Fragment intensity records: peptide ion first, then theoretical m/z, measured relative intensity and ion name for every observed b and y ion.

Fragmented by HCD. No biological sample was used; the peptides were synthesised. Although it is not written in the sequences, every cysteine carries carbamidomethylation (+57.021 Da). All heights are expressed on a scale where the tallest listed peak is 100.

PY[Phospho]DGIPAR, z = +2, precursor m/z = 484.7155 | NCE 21
175.1190 (31%) y1
341.0897 (53%) b2
343.2088 (100%) y3
456.1166 (35%) b3
513.1381 (18%) b4
513.3143 (39%) y5
626.2222 (93%) b5
628.3413 (79%) y6
794.3121 (14%) b7
871.3710 (38%) y7

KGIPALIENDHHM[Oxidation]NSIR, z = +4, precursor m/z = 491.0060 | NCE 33
175.1190 (30%) y1
186.1237 (4%) b2
288.2030 (6%) y2
299.2078 (28%) b3
375.2350 (5%) y3
380.5052 (2%) y9^3
387.1898 (9%) y6^2
396.2605 (14%) b4
423.5194 (2%) y10^3
455.7192 (32%) y7^2
461.2141 (8%) y11^3
467.2976 (100%) b5
489.2780 (11%) y4
498.9088 (1%) y12^3
513.2327 (7%) y8^2
554.9387 (6%) y14^3
570.2542 (31%) y9^2
580.3817 (90%) b6
634.7755 (59%) y10^2
636.3134 (12%) y5
691.3175 (39%) y11^2
693.4658 (7%) b7
747.8596 (7%) y12^2
773.3723 (15%) y6
783.3781 (3%) y13^2
910.4312 (2%) y7

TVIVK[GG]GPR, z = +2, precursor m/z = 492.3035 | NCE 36
175.1190 (9%) y1
201.1234 (38%) b2
272.1717 (5%) y2
314.2074 (5%) b3
329.1932 (19%) y3
571.3311 (40%) y4
670.3995 (58%) y5
783.4835 (100%) y6

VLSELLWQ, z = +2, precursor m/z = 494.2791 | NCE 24
147.0764 (100%) y1
213.1598 (27%) b2
333.1557 (93%) y2
429.2344 (17%) b4
542.3184 (54%) b5
655.4025 (34%) b6
841.4818 (15%) b7

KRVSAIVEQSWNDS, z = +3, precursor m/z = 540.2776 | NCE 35
106.0499 (100%) y1
221.0768 (82%) y2
271.6741 (5%) b5^2
285.2033 (5%) b2
328.2161 (34%) b6^2
335.1198 (12%) y3
377.7503 (23%) b7^2
384.2718 (4%) b3
442.2716 (25%) b8^2
471.3038 (5%) b4
506.3009 (37%) b9^2
542.3409 (46%) b5
549.8170 (32%) b10^2
642.8566 (7%) b11^2
655.4250 (86%) b6
699.8781 (9%) b12^2
754.4934 (46%) b7
757.3915 (7%) b13^2
883.5359 (32%) b8
1011.5945 (12%) b9
1098.6266 (11%) b10